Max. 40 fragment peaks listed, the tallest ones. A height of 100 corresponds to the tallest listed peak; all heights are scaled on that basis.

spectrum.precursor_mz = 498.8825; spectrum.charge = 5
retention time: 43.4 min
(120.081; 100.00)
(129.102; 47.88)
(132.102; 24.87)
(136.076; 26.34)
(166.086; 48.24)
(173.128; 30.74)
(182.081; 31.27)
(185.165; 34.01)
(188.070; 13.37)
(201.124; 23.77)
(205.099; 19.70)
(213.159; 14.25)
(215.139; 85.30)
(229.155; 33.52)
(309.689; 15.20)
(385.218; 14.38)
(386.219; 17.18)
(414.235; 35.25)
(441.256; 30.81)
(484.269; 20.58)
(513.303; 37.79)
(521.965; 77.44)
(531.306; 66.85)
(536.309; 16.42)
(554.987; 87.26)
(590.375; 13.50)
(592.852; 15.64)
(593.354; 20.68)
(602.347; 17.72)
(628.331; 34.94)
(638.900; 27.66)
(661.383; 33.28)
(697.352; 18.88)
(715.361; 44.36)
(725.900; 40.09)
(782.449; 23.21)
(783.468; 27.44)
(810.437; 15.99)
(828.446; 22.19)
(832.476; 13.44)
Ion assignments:
- 531.306: y4
- 602.347: y5
- 536.309: y9(2+)
- 592.852: y10(2+)
- 661.383: y11(2+)
- 441.256: y11(3+)
- 725.900: y12(2+)
- 484.269: y12(3+)
- 782.449: y13(2+)
- 521.965: y13(3+)
- 554.987: y14(3+)
- 414.235: b4
- 513.303: b5
- 628.331: b6
- 715.361: b7
- 828.446: b8
- 697.352: b7-H2O
- 810.437: b8-H2O
- 173.128: internal-SL-CO
- 185.165: internal-LV-CO
- 201.124: internal-SL
- 213.159: internal-LV
- 593.354: y10(2+) M+1
Possible identities: {"KGLDVDSLVIEHIQVNKAPKMR": "99%"}
Calculated monoisotopic mass: 2489.3788 Da
Precursor mass error: -1.1 ppm
Backbone bonds with an ion: 12 of 21
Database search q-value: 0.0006
From protein: Large ribosomal subunit protein uL22 (RPL17, P18621)
Protein's organism: Homo sapiens
Measured neutral mass: 2489.376 Da
Cleavage: one end was not made by the enzyme
Order not shown by the fragments: K1-D4, Q14-K17, P19-R22

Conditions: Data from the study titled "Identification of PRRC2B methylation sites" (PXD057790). The sample was prepared from Homo sapiens. The study asks whether arginines in the RG-rich regions of the human RNA-binding protein PRRC2B are methylated. HA-tagged PRRC2B was immunoprecipitated from transfected HEK 293T cells, digested with chymotrypsin and analysed by LC-MS/MS to map methylated arginines. Sample conditions: strain: HEK 293T; extract: chymotrypsin digest. Digested with chymotrypsin. The measurements used Q Exactive as the mass spectrometer and HCD for fragmentation.